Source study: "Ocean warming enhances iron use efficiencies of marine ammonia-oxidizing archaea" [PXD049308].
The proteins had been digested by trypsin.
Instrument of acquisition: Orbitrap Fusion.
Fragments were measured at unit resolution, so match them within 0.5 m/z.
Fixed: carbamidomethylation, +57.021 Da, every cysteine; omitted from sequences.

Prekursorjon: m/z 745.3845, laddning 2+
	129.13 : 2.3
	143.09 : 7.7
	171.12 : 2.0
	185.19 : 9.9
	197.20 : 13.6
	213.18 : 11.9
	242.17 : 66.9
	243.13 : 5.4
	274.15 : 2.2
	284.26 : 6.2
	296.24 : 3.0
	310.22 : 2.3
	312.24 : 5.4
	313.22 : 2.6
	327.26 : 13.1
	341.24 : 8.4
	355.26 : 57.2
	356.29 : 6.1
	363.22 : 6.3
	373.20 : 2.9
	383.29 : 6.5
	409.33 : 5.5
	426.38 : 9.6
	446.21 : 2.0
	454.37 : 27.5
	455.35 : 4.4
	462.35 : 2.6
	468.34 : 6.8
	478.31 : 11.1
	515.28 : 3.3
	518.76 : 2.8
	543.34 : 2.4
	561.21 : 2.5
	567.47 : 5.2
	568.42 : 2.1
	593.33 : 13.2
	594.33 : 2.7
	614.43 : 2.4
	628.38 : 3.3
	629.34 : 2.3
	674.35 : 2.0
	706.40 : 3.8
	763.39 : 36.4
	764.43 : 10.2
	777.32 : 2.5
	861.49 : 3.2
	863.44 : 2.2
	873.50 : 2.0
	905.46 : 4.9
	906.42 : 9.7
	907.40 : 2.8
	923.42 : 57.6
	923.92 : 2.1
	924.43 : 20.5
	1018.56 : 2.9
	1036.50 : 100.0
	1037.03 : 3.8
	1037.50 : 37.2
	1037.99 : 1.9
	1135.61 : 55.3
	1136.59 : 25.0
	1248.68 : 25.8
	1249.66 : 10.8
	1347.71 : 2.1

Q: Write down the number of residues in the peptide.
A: Residues: 14.

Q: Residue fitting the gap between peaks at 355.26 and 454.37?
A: Observed difference: 99.11. Matching residue: valine (V). Residue mass: 99.07.

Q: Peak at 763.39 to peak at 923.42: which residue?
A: Measured gap 160.03 versus residue mass 160.03: a match to cysteine (C) with carbamidomethylation.

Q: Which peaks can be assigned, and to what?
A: {"363.22": "y3", "478.31": "y4", "593.33": "y5", "706.40": "y6", "763.39": "y7", "923.42": "y8", "462.35": "y8²⁺", "1036.50": "y9", "518.76": "y9²⁺", "1135.61": "y10", "1248.68": "y11", "1347.71": "y12", "143.09": "b2", "242.17": "b3", "355.26": "b4", "454.37": "b5", "567.47": "b6", "129.13": "y1-H2O", "905.46": "y8-H2O", "906.42": "y8-NH3", "1018.56": "y9-H2O", "327.26": "a4", "426.38": "a5", "356.29": "b4+i", "455.35": "b5+i", "594.33": "y5+i", "764.43": "y7+i", "907.40": "y8-NH3+i", "1136.59": "y10+i", "1249.66": "y11+i"}

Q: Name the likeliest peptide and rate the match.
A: AAVLVICGIDDSEK, confident, 99%

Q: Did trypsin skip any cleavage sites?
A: No, none.